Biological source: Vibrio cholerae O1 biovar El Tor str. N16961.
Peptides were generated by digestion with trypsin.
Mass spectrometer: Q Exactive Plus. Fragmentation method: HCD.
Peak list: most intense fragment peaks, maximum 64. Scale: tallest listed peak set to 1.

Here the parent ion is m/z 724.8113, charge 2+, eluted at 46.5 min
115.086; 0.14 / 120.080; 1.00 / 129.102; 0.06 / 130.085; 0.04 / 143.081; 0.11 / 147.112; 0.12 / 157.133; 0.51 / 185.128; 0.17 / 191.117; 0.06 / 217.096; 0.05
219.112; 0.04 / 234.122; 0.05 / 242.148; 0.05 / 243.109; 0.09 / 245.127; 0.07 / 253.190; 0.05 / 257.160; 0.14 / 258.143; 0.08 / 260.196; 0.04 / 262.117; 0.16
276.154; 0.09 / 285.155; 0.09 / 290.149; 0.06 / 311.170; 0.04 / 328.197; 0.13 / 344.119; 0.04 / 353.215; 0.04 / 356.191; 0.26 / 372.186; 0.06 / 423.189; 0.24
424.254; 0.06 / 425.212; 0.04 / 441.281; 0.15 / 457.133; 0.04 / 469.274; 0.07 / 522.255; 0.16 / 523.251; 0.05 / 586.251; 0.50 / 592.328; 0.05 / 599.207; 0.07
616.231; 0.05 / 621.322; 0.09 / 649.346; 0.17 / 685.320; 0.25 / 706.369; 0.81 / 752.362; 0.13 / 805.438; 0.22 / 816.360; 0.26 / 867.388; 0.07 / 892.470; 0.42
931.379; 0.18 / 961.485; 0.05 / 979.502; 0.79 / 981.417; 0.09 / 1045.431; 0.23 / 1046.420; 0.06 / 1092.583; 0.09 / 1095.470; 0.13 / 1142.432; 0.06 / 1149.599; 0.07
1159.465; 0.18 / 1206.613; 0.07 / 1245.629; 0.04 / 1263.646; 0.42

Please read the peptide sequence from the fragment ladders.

Precursor at m/z 724.8113 and 2+, hence neutral mass 1447.608 Da.

In the y series, reading runs from the C-terminus and begins at water plus a proton (19.018):
y1 147.112: +128.094 = K
y2 276.154: +129.042 = E
y3 423.189: +147.035 = M(+15.99)
y4 586.251: +163.062 = Y
y5 685.320: +99.069 = V
y6 816.360: +131.040 = M
y7 931.379: +115.019 = D
y8 1045.431: +114.052 = N
y9 1159.465: +114.034 = N
Step from the last y ion to MH+: 289.15 = an open gap

With a proton (1.007) as the starting point, the b ladder from the N-terminus reads:
b2 143.081: +142.074 = perhaps A + A
b3 290.149: +147.068 = F

So far the sequence reads (142.074 Da)FNNDMVYM(ox)EK, with masses in place of the unread parts.

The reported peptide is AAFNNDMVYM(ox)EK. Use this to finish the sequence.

142.074: AA, 142.074 by calculation
Its calculated mass is 1447.611 Da, and the precursor gives 1447.608.

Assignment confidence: high, 99%
Fragment ions:
- y1+, 147.112
- y2+, 276.154
- y3+, 423.189
- y4+, 586.251
- y5+, 685.320
- y6+, 816.360
- y7+, 931.379
- y8+, 1045.431
- y9+, 1159.465
- b2+, 143.081
- b3+, 290.149
- y1-H2O+, 129.102
- y1-NH3+, 130.085
- y2-H2O+, 258.143
- y4-CH4SO+, 522.255
- y5-CH4SO+, 621.322
- y6-CH4SO+, 752.362
- y7-CH4SO+, 867.388
- y9-CH4SO+, 1095.470
- b6-NH3+, 616.231
- a2+, 115.086
- int(NND), 344.119
- Imm-F, 120.080